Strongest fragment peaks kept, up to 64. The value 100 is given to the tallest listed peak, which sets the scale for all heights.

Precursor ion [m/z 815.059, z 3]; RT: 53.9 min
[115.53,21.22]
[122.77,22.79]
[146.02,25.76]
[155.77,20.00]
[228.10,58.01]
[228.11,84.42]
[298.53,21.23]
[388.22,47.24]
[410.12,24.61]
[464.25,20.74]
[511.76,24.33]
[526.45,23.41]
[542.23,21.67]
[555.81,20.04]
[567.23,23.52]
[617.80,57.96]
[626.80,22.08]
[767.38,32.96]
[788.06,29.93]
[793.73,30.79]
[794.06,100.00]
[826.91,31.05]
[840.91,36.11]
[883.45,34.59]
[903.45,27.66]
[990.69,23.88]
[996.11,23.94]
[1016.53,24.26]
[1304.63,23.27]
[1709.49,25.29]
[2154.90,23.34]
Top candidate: RSPPELGERPDEIGFIM[Oxidation]DNVR
Reliability: highly likely
Other contenders: none
Modified residues: oxidation on M17
Formula: C104H167N31O35S
Calculated monoisotopic mass: 2442.1962 Da
Cleavages seen: 5 of 20
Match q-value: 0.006
Protein match: Plexin-A1 (Plxna1, P70206)
Location: 1112-1132
Taxon: Mus musculus
Order taken from the database: R1-R9, P10-D11, E12-G14, I16-D18, N19-R21
Peak identities:
388.22: y3
511.76: b9++
617.80: b11++
767.38: b14++
793.73: precursor-CH4SO+++
840.91: b15++
903.45: y8-CH4SO
1016.53: y9-CH4SO

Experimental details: Organism(s): Mus musculus. Experimental condition: run type: fraction series; material: striatum; mixed conditions: vehicle + L-dopa and sitagliptin + L-dopa; fraction: fraction 05. Enzyme: trypsin. Instrument and fragmentation method: Orbitrap Exploris 240, HCD.